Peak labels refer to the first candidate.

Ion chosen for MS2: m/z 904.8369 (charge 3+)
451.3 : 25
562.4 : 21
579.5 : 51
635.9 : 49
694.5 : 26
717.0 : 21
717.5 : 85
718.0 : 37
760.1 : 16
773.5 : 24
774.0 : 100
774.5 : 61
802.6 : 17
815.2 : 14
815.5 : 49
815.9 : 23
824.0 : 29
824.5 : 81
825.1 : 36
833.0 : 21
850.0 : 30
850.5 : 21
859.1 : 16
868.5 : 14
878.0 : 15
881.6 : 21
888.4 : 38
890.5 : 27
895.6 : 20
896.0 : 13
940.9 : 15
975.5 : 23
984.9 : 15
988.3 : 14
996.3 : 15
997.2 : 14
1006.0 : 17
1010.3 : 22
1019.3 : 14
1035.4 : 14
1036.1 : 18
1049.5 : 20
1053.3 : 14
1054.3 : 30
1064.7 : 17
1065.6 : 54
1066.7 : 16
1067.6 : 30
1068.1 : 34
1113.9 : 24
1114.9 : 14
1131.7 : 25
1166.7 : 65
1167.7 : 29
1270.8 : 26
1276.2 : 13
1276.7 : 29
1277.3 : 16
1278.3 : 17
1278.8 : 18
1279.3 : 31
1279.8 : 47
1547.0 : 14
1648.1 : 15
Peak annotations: 451.3 y(1); 579.5 y(2); 694.5 y(3); 1065.6 y(6); 1166.7 y(7); 1279.8 y(8); 1270.8 b(5); 635.9 b(5)(2+); 717.5 b(6)(2+); 1547.0 b(7); 774.0 b(7)(2+); 1648.1 b(8); 824.5 b(8)(2+); 1010.3 b(11)(2+); 1067.6 b(12)(2+); 1131.7 b(13)(2+); 562.4 y(2)-NH3; 815.5 b(8)-H2O(2+); 895.6 b(9)-H2O(2+); 1066.7 y(6) iso1; 1167.7 y(7) iso1
Rank 1: (tmtpro)-K(tmtpro)YEIQYLTC(cam)PNDQK(tmtpro) [confident]
Modified residues: a TMTpro tag on the N-terminus, a TMTpro tag on K1, carbamidomethylation on C9 and a TMTpro tag on K14
Precursor error: +4.2 ppm
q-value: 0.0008
Protein match: Beta-defensin (DEFB116, F7CK84)
Protein positions: 53-66
Neutral mass: 2711.489 Da
Order taken from the database: K1-Q5, C9-N11

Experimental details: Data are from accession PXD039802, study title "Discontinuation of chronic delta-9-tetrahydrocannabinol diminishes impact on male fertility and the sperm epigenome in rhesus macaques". organism=Macaca mulatta. Sample conditions: run type: fraction series; material: seminal fluid; mixed conditions: pre-THC, moderate THC, heavy THC and post-discontinuation samples plus pooled reference. The protease here was trypsin. MS instrument: Orbitrap Fusion. Fragment tolerance: 0.5 m/z.